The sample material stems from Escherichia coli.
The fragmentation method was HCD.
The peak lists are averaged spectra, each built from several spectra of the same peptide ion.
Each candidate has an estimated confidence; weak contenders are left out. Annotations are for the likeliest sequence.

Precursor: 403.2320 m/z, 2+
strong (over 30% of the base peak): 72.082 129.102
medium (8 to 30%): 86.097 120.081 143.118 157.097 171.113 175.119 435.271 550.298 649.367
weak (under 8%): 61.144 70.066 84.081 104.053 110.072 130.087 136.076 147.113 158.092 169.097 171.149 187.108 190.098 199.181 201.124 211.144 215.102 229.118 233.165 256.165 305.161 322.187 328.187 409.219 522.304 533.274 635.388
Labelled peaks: 175.119 (y1) | 322.187 (y2) | 435.271 (y3) | 550.298 (y4) | 649.367 (y5) | 157.097 (b2) | 256.165 (b3) | 158.092 (y1-17) | 305.161 (y2-17) | 533.274 (y4-17) | 129.102 (a2) | 187.108 (VD-28 internal) | 201.124 (DI-28 internal) | 215.102 (VD internal) | 229.118 (DI internal) | 328.187 (VDI internal) | 72.082 (immonium V) | 86.097 (immonium L/I) | 120.081 (immonium F)
Candidate: GVVDIFR - secure
Molecular formula: C37H60N10O10; Calculated mass: 804.4494 Da; Order taken from the database: G1-V2